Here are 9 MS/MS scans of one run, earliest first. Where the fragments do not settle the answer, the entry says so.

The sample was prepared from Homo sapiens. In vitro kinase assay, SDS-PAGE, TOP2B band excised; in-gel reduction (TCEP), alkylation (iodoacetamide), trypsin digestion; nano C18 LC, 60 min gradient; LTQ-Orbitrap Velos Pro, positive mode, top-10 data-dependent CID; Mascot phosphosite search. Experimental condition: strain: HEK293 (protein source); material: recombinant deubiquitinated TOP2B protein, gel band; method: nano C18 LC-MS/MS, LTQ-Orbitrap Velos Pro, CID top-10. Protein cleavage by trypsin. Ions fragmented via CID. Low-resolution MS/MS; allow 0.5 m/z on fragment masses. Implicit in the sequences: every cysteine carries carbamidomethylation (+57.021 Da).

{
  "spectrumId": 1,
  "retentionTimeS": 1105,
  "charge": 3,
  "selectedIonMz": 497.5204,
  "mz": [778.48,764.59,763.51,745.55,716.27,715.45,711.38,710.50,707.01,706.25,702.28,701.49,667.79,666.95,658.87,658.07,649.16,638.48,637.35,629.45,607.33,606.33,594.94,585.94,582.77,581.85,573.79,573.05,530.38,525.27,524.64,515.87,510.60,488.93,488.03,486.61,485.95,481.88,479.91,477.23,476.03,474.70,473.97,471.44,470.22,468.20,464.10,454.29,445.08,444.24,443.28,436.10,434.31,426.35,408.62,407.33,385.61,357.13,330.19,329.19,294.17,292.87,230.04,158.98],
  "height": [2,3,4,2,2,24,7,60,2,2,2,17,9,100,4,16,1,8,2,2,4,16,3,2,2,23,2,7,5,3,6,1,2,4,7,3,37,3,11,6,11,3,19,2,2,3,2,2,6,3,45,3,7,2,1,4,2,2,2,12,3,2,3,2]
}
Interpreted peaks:
| m/z | ion |
|---|---|
| 666.95 | y12^2+ |
| 710.50 | y13^2+ |
| 443.28 | y4 |
| 581.85 | b11^2+ |
| 701.49 | y13-H2O^2+ |
| 606.33 | y5 |
| 329.19 | y3 |
| 638.48 | y11^2+ |
| 607.33 | y5 iso1 |
| 594.94 | y10^2+ |
| 444.24 | y4 iso1 |
| 470.22 | b5 |
| 454.29 | y8^2+ |
Candidates, best first:
#1 ASGSENEGDYNPGR with a calcium ion in place of two protons (+37.947 Da); the site is not settled	0.90

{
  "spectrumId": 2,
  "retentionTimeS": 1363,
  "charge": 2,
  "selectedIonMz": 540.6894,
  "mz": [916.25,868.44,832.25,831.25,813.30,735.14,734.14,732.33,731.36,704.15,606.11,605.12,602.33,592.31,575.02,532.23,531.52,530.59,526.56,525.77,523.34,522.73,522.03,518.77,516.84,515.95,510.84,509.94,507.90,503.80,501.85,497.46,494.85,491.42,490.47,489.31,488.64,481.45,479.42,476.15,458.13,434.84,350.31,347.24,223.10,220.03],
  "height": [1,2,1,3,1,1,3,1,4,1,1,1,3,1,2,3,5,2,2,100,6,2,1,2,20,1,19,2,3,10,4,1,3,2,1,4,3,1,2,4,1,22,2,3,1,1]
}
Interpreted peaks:
| m/z | ion |
|---|---|
| 476.15 | y4 |
| 347.24 | y3 |
| 734.14 | b6 |
| 735.14 | b6 iso1 |
Candidates, best first:
#1 SYDDAESLK + an iron(III) ion in place of three protons (+52.911 Da) (site open)	0.40
#2 other	0.60

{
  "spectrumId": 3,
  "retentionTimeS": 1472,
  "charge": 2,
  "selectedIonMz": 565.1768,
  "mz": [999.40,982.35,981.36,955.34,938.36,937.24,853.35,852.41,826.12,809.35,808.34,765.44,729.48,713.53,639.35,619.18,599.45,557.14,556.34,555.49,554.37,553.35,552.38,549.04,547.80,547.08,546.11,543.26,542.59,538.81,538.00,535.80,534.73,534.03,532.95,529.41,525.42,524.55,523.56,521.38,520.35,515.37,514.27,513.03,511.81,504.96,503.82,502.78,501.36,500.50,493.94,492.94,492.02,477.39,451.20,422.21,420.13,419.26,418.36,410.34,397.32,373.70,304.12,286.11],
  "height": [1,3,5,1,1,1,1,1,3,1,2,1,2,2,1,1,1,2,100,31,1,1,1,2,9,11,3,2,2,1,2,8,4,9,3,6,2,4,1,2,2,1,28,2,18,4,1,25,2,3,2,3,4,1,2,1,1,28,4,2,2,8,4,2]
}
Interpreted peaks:
| m/z | ion |
|---|---|
| 556.34 | precursor-H2O^2+ |
| 419.26 | y6^2+ |
| 304.12 | y2 |
| 826.12 | b6 |
| 286.11 | y2-H2O |
Candidates, best first:
#1 EYFADM[Oxidation]ER with an iron(III) ion in place of three protons (+52.911 Da) (unlocalised)	0.90

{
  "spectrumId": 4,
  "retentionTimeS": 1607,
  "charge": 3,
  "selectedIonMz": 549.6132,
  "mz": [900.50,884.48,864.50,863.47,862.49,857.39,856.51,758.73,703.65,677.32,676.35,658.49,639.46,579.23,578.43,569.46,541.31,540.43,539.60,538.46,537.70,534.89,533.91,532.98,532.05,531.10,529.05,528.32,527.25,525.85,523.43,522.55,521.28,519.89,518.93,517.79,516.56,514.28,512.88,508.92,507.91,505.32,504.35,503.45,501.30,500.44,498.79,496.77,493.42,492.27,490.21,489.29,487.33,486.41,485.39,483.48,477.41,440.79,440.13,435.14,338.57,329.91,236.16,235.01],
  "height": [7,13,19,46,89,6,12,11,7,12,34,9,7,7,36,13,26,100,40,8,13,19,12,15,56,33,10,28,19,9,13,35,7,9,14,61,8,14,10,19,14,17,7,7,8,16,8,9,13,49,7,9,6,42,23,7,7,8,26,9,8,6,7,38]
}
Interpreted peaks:
| m/z | ion |
|---|---|
| 492.27 | y4 |
| 486.41 | b8^2+ |
| 578.43 | b10^2+ |
| 676.35 | y6 |
| 527.25 | y9^2+ |
| 534.89 | b9^2+ |
| 569.46 | b10-H2O^2+ |
| 493.42 | y4 iso1 |
| 677.32 | y6 iso1 |
| 525.85 | b9-H2O^2+ |
| 477.41 | b8-H2O^2+ |
| 483.48 | b4 |
| 639.46 | y11^2+ |
| 703.65 | y12^2+ |
Candidates, best first:
#1 KLQLE[Dehydrated]ETM[Oxidation]PSPYGR	0.40
#2 KLQLEET[Dehydrated]M[Oxidation]PSPYGR	0.30
#3 KLQLEE[Dehydrated]TM[Oxidation]PSPYGR	0.15
#4 other	0.15

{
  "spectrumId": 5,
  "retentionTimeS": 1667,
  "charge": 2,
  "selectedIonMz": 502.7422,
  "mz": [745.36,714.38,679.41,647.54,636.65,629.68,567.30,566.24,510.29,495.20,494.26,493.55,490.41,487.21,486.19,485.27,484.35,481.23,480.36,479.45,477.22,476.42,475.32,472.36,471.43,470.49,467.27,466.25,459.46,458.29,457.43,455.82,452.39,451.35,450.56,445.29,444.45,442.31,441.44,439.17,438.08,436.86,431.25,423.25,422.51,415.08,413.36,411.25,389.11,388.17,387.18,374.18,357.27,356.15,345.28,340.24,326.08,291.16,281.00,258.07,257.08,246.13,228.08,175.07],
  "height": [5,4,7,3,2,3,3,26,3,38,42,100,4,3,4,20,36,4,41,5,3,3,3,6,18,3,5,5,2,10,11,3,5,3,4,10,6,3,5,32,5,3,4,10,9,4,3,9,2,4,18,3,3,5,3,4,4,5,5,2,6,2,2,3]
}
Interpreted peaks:
| m/z | ion |
|---|---|
| 493.55 | precursor-H2O^2+ |
| 495.20 | y5 |
| 439.17 | b4 |
| 566.24 | y6 |
| 411.25 | a4 |
| 679.41 | y7 |
| 291.16 | y3 |
| 714.38 | b7 |
| 326.08 | b3 |
| 510.29 | b5 |
| 567.30 | b6 |
Candidates, best first:
#1 ED[Dehydrated]VLAGM[Oxidation]SGK	0.55
#2 E[Dehydrated]DVLAGM[Oxidation]SGK	0.35

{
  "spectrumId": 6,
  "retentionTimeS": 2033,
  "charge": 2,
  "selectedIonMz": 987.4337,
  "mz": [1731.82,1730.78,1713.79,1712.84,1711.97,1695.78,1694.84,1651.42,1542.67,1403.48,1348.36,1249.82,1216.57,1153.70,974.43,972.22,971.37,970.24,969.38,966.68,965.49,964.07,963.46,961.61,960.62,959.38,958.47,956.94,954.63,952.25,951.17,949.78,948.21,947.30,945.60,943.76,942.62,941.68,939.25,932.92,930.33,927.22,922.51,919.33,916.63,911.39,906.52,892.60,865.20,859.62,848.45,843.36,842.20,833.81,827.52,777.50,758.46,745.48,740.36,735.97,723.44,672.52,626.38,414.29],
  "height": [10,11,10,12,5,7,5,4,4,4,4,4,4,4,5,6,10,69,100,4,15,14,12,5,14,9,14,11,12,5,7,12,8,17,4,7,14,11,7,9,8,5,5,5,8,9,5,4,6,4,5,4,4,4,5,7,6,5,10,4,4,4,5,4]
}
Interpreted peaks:
| m/z | ion |
|---|---|
| 942.62 | b9 |
| 1712.84 | b16-H2O |
| 1730.78 | b16 |
| 1731.82 | b16 iso1 |
| 740.36 | b7 |
| 943.76 | b9 iso1 |
| 777.50 | y7 |
| 626.38 | b6 |
| 827.52 | b8 |
| 1216.57 | y11-H2O |
| 723.44 | b7-NH3 |
| 1542.67 | b14-H2O |
| 672.52 | y6-H2O |
| 945.60 | y8 |
| 414.29 | y4 |
Candidates, best first:
#1 KVVEAVNSDSDSEFGIPK + an iron(III) ion in place of three protons (+52.911 Da) (site open)	0.40
#2 other	0.60

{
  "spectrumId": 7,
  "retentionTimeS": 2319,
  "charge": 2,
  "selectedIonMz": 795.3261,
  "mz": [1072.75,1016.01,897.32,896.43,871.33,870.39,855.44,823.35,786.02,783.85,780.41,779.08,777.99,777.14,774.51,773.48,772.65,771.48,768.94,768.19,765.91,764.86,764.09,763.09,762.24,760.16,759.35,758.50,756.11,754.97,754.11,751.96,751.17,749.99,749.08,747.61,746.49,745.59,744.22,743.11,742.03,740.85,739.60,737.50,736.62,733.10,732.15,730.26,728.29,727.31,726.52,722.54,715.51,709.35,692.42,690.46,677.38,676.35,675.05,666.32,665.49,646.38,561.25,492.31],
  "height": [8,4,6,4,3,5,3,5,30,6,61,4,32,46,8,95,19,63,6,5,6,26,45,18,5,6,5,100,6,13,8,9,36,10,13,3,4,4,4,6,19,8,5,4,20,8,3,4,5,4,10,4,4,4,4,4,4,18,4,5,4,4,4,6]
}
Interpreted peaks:
| m/z | ion |
|---|---|
| 786.02 | precursor-H2O^2+ |
| 676.35 | y6 |
| 749.08 | b6-H2O |
| 492.31 | y4 |
| 897.32 | b7-NH3 |
| 666.32 | b5 |
| 823.35 | y7 |
| 677.38 | y6 iso1 |
| 561.25 | y5-H2O |
Candidates, best first:
#1 LQLEETM[Oxidation]PSPYGR plus an iron(III) ion in place of three protons (+52.911 Da), site not determined	0.30
#2 other	0.70

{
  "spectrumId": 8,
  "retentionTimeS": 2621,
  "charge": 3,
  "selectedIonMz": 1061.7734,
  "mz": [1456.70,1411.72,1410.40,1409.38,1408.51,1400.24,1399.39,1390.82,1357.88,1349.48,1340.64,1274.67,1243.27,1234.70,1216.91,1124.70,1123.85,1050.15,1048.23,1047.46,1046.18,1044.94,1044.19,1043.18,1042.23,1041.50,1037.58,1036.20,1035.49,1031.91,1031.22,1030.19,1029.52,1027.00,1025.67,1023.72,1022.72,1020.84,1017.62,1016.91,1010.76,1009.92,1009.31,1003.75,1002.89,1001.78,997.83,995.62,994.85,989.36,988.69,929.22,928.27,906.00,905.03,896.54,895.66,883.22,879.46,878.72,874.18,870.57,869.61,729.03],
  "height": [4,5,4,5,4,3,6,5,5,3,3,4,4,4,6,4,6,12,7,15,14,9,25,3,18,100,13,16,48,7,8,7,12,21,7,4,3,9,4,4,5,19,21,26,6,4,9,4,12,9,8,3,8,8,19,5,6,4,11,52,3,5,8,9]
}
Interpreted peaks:
| m/z | ion |
|---|---|
| 878.72 | y16^2+ |
| 1035.49 | b10-H2O |
| 1009.31 | y27^3+ |
| 997.83 | b19-H2O^2+ |
| 729.03 | y13^2+ |
| 928.27 | y17^2+ or y8 |
| 1274.67 | b23^2+ |
| 1456.70 | y13 |
Candidates, best first:
#1 ASPITNDGEDEFVPSDGLDKDEYTFSPGK and an iron(III) ion in place of three protons (+52.911 Da), position not fixed by the fragments	0.40
#2 other	0.60

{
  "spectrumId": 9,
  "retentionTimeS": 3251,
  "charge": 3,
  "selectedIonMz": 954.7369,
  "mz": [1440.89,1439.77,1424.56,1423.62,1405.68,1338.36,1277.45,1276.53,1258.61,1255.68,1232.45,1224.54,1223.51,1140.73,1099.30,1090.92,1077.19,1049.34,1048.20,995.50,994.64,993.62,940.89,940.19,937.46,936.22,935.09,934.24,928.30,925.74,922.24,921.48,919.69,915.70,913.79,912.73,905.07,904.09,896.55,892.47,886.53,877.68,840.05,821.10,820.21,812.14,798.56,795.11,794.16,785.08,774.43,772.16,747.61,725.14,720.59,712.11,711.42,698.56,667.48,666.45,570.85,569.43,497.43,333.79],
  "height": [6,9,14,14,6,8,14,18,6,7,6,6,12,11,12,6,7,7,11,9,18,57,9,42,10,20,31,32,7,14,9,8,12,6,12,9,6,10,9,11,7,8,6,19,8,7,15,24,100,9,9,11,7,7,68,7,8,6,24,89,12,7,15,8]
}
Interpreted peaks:
| m/z | ion |
|---|---|
| 794.16 | y14^2+ |
| 666.45 | y6 |
| 720.59 | y13^2+ |
| 993.62 | y9 |
| 934.24 | y16^2+ |
| 667.48 | y6 iso1 |
| 994.64 | y9 iso1 |
| 1276.53 | b11 |
| 497.43 | y9^2+ |
| 1277.45 | b11 iso1 |
| 1423.62 | b12 |
| 1424.56 | b12 iso1 |
| 570.85 | y10^2+ |
| 1099.30 | b19^2+ |
| 1140.73 | y10 |
| 785.08 | y14-H2O^2+ |
| 1439.77 | y13 |
| 896.55 | y8 |
| 333.79 | y6^2+ |
| 711.42 | y13-H2O^2+ |
| 569.43 | y5 |
| 1255.68 | y11 |
| 1440.89 | y13 iso1 |
| 1258.61 | b11-H2O |
Candidates, best first:
#1 TSFDQDSDVDIFPSDFPTEPPSLPR with an iron(III) ion in place of three protons (+52.911 Da); the site is not settled	0.40
#2 other	0.60